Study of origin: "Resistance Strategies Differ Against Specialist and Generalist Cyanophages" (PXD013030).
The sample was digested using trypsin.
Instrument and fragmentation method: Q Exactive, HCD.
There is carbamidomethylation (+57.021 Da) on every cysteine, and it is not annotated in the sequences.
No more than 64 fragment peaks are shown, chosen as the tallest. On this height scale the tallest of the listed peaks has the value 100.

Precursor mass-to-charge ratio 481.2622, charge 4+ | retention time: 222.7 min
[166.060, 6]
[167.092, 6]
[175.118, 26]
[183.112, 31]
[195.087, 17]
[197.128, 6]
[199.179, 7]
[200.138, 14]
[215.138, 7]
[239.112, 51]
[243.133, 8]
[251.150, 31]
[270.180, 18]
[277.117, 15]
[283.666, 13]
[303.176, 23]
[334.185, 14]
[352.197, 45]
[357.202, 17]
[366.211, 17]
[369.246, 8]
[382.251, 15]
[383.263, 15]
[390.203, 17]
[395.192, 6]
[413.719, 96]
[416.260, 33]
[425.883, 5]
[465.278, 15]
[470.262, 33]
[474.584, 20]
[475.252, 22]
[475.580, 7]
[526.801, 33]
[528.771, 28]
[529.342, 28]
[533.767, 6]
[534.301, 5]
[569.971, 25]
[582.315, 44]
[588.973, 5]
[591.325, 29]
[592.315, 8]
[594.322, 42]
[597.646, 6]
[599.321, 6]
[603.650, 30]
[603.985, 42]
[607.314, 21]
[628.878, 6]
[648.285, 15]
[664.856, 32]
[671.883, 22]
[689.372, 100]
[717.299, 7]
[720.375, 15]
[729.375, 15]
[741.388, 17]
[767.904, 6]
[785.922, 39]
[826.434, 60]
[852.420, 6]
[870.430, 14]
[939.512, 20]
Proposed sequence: LTHLEFELLHCLLQR (99%)
Mods: only the fixed ones | Elemental formula: C87H140N24O23S | Monoisotopic mass: 1921.0244 Da | Intensity explained: 72% | Cleavages seen: 14 of 14 | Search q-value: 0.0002
Fragment ions: y1 (175.118); y2 (303.176); y3 (416.260); y4 (529.342); y5 (689.372); y6 (826.434); y6(2+) (413.719); y7 (939.512); y7(2+) (470.262); y8(2+) (526.801); y9(2+) (591.325); y10(2+) (664.856); y11(2+) (729.375); y12(2+) (785.922); y13(3+) (569.971); y14(3+) (603.650); b2 (215.138); b3 (352.197); b4 (465.278); b5 (594.322); b6 (741.388); b7 (870.430); y9-18(2+) (582.315); y11-18(2+) (720.375); b2-18 (197.128); b3-18 (334.185); b7-18 (852.420); int. TH (239.112); int. LE (243.133); int. HL (251.150); int. EF (277.117); int. LEF (390.203); y14(3+) 13C (603.985)